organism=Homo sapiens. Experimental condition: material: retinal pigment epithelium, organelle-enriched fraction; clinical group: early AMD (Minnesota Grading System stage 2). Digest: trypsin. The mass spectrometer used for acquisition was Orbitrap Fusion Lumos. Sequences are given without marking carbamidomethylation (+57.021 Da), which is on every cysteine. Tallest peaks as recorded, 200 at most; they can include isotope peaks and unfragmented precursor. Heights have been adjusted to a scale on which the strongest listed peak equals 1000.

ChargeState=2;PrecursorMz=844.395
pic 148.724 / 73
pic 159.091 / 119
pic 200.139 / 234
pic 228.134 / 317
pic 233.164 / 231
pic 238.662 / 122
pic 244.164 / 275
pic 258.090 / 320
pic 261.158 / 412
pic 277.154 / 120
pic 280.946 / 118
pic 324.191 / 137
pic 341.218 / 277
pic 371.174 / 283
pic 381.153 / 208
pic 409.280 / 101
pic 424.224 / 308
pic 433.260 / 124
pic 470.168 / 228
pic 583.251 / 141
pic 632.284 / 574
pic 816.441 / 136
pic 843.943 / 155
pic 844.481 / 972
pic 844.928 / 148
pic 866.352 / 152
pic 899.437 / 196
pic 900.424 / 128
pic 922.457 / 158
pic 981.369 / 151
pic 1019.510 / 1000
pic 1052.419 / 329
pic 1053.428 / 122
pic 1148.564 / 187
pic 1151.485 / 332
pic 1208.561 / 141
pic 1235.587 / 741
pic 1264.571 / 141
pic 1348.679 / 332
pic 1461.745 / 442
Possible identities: {"IFYLVADSEEEMNK": "fairly confident, 90%"}
Calculated mass: 1686.7811 Da; Cleavages seen: 6 of 13; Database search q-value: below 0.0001; From protein: GRB2-associated-binding protein 1 (GAB1, Q13480); Position in protein: 93-106; Organism: Homo sapiens; Neutral mass: 1686.775 Da
Ion assignments: 233.164: a2, 261.158: b2, 424.224: b3, 866.352: y7, 981.369: y8, 1052.419: y9, 1053.428: y9 M+1, 1151.485: y10, 1264.571: y11
Apparently also in the isolation window: QVLLSEPEEAAALYR, 2+, precursor 844.94. Ions: 228.134: b2, 341.218: b3, 922.457: y8, 1019.510: y9, 1235.587: y11, 1348.679: y12